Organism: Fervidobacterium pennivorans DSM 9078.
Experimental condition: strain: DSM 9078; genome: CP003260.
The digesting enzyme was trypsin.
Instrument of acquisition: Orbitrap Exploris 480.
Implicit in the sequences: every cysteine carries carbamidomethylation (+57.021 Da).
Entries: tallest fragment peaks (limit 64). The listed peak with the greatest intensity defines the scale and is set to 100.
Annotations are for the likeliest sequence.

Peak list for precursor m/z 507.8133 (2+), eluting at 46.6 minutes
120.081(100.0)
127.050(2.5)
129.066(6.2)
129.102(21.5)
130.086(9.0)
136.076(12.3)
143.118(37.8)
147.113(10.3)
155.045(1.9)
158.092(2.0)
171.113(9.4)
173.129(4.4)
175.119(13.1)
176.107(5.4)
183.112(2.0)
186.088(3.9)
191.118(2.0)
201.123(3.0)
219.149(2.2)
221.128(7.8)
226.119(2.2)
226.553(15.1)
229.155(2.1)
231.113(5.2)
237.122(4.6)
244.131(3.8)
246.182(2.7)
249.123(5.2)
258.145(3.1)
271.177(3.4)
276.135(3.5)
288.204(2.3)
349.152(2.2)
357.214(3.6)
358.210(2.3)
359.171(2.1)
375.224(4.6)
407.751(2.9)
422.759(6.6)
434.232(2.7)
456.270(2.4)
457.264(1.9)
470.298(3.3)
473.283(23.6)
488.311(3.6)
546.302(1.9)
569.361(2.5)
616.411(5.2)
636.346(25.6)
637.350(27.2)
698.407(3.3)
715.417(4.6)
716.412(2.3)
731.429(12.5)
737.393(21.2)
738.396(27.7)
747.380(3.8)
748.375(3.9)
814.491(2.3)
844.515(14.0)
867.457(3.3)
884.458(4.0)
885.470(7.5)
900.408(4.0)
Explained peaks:
  147.113 y1 +K
  375.224 y3 +DL
  731.429 y6 +KVE
  844.515 y7 +L
  422.759 y7(2+)
  171.113 b2 +AV
  129.102 y1-18
  130.086 y1-17
  357.214 y3-18
  143.118 a2
  470.298 internal LKVE
Peptide: AVLKVEDLK, strong, 90%
Mods: none; Mass error: -0.0 ppm; Backbone bonds with an ion: 4 of 8; Protein match: Oligopeptide/dipeptide ABC transporter, ATP-binding protein (Ferpe_1459, H9UDD5); Position in protein: 2-10; Measured neutral mass: 1013.612 Da
Apparently also in the isolation window: GAFTYGQLR, 2+, precursor 506.76. Ions: b2 129.066, y1 175.119, b3 276.135, y2 288.204, y4 473.283, y5 636.346, y6 737.393, y7 884.458